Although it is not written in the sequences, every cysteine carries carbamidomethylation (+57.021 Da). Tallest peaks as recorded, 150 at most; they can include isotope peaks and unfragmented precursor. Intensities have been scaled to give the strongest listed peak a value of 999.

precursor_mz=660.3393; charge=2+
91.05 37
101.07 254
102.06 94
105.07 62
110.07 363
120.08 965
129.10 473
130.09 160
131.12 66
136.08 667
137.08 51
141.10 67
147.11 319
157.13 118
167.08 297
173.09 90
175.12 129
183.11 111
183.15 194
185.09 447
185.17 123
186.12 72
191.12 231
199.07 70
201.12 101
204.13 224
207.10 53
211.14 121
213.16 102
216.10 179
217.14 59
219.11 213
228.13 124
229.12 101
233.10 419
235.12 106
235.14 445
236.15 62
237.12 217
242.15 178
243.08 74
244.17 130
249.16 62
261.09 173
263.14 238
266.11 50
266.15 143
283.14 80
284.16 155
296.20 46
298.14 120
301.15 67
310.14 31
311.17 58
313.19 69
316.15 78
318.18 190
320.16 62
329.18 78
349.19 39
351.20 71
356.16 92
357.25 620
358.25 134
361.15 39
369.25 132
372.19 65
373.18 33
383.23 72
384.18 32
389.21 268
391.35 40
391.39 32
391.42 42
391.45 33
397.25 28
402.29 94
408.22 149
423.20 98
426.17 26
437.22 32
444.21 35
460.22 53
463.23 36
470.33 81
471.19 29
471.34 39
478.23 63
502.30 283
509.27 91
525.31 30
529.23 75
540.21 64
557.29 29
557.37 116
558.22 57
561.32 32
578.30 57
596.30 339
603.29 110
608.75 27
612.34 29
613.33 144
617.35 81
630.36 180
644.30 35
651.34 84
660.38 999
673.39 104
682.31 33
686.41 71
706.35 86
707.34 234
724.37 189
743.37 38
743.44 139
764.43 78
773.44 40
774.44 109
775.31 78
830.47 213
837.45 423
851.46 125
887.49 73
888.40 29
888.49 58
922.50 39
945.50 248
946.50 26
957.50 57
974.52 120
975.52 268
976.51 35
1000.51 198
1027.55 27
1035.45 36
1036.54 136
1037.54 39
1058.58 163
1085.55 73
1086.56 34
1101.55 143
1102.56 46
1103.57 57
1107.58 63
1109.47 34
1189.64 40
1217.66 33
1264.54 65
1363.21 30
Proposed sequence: FATYLQSTGFGK 99%
PTMs: none | Chemical formula: C62H90N14O18 | Calculated monoisotopic mass: 1318.6558 Da | Precursor error: +6.3 ppm | Cleavages seen: 10 of 11 | Source protein: Carbohydrate kinase, FGGY family protein (FUT82_04330, A0A0B7GVZ8) | Location: 256-267 | Measured neutral mass: 1318.664 Da
Annotated peaks: 120.08 (imm F); 136.08 (imm Y); 129.10 (y(1)-H2O+); 837.45 (y(8)+); 596.30 (b(5)+); 147.11 (y(1)+); 101.07 (imm Q); 707.34 (b(6)-NH3+); 191.12 (a(2)+); 204.13 (y(2)+); 219.11 (b(2)+); 1000.51 (y(9)+); 724.37 (b(6)+); 130.09 (y(1)-NH3+); 408.22 (y(4)+); 1101.55 (y(10)+); 509.27 (y(5)+); 706.35 (b(6)-H2O+); 329.18 (internal-LQS); 186.12 (y(2)-H2O+); 351.20 (y(3)+); 320.16 (b(3)+); 311.17 (internal-LQS-H2O); 578.30 (b(5)-H2O+); 137.08 (imm Y M+1); 1102.56 (y(10)+ M+1)
Probable second peptide in the scan: EMLDSLQLANGK (2+, m/z 659.84): 261.09 (b(2)+); 318.18 (y(3)+); 389.21 (y(4)+); 502.30 (y(5)+); 630.36 (y(6)+); 743.44 (y(7)+); 830.47 (y(8)+); 945.50 (y(9)+); 1058.58 (y(10)+)

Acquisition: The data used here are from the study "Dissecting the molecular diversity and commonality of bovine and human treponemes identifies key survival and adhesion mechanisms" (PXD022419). The sample: organism: Treponema phagedenis; material: cell pellet. The protease used was trypsin. Measured on Q Exactive.